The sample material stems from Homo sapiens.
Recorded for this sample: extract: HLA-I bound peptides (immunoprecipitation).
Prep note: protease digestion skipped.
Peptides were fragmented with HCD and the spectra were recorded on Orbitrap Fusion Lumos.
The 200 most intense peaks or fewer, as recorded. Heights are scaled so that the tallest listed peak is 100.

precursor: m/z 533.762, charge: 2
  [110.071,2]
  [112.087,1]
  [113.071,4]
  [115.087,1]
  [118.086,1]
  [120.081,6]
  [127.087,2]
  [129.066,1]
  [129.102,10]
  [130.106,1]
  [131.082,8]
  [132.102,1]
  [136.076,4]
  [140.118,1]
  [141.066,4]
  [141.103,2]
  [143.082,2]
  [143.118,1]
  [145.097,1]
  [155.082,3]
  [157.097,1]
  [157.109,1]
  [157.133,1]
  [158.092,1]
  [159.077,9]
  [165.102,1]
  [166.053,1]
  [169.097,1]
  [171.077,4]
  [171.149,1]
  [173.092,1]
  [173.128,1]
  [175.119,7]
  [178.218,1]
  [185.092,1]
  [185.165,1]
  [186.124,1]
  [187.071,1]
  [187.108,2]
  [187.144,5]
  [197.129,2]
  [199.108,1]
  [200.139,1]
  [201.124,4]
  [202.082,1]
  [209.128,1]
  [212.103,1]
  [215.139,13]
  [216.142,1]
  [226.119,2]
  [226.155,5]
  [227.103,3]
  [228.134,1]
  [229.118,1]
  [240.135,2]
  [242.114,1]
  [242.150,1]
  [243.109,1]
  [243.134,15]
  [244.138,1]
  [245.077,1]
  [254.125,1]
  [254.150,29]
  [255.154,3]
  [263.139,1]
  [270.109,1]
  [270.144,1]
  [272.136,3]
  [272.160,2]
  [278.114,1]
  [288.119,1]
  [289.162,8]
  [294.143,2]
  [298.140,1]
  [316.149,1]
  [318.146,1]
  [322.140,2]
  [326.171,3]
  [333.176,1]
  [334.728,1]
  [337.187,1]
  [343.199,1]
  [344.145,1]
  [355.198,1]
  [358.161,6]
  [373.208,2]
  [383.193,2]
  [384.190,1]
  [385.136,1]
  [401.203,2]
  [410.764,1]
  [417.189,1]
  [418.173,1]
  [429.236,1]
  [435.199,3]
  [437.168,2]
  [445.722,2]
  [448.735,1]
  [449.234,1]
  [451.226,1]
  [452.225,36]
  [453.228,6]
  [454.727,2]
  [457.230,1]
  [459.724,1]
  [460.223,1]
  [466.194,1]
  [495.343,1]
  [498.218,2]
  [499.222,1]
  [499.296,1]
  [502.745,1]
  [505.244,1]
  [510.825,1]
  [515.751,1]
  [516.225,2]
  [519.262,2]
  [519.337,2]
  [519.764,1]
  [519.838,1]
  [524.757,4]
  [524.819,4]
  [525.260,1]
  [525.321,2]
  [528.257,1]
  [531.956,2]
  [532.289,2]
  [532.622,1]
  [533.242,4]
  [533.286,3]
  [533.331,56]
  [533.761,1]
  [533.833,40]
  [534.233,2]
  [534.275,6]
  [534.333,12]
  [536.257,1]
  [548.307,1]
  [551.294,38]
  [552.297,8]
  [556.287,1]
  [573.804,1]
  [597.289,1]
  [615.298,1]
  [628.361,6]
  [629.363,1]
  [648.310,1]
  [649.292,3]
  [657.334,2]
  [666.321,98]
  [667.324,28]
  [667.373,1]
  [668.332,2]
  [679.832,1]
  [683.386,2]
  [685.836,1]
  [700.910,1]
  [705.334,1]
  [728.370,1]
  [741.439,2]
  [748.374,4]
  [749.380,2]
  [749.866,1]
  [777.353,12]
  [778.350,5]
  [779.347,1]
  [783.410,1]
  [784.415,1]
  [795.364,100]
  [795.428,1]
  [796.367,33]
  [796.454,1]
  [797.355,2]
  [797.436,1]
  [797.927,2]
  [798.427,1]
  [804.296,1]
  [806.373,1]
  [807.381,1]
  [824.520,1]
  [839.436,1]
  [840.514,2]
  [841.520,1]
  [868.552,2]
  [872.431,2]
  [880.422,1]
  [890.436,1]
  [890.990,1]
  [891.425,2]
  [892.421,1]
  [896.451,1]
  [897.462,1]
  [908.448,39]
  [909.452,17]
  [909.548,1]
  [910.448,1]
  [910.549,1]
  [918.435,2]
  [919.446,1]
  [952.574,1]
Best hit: GTLEDVYNR
P(correct): 99%
Monoisotopic mass: 1065.5091 Da | Share of listed intensity explained: 65% | Species: Homo sapiens | Order taken from the database: G1-T2
Annotated peaks: 112.087 -> imm R-NH3, 131.082 -> a2, 136.076 -> imm Y, 141.066 -> b2-H2O, 157.109 -> y1-H2O, 158.092 -> y1-NH3, 159.077 -> b2, 175.119 -> y1, 187.144 -> internal-TL-CO, 197.129 -> internal-TL-H2O, 215.139 -> internal-TL, 216.142 -> internal-TL 13C, 243.134 -> internal-LE, 244.138 -> internal-LE 13C, 245.077 -> internal-ED, 254.150 -> b3-H2O, 255.154 -> b3-H2O 13C, 263.139 -> internal-VY, 272.136 -> y2-NH3, 272.160 -> b3, 278.114 -> internal-YN, 289.162 -> y2, 344.145 -> internal-EDV, 358.161 -> internal-LED, 373.208 -> a4, 383.193 -> b4-H2O, 401.203 -> b4, 435.199 -> y3-NH3, 445.722 -> y7-H2O^2, 452.225 -> y3, 453.228 -> y3 13C, 454.727 -> y7^2, 457.230 -> internal-LEDV, 498.218 -> b5-H2O, 499.222 -> b5-H2O 13C, 516.225 -> b5, 524.757 -> prec-H2O^2, 525.260 -> prec-H2O^2 13C, 533.286 -> y4-H2O, 533.761 -> prec^2, 551.294 -> y4, 552.297 -> y4 13C, 597.289 -> b6-H2O, 615.298 -> b6, 648.310 -> y5-H2O, 649.292 -> y5-NH3, 666.321 -> y5, 667.324 -> y5 13C, 668.332 -> y5 13C2, 777.353 -> y6-H2O, 778.350 -> y6-H2O 13C, 779.347 -> y6-H2O 13C2, 795.364 -> y6, 796.367 -> y6 13C, 890.436 -> y7-H2O, 891.425 -> y7-NH3, 892.421 -> y7-NH3 13C, 908.448 -> y7, 909.452 -> y7 13C, 910.448 -> y7 13C2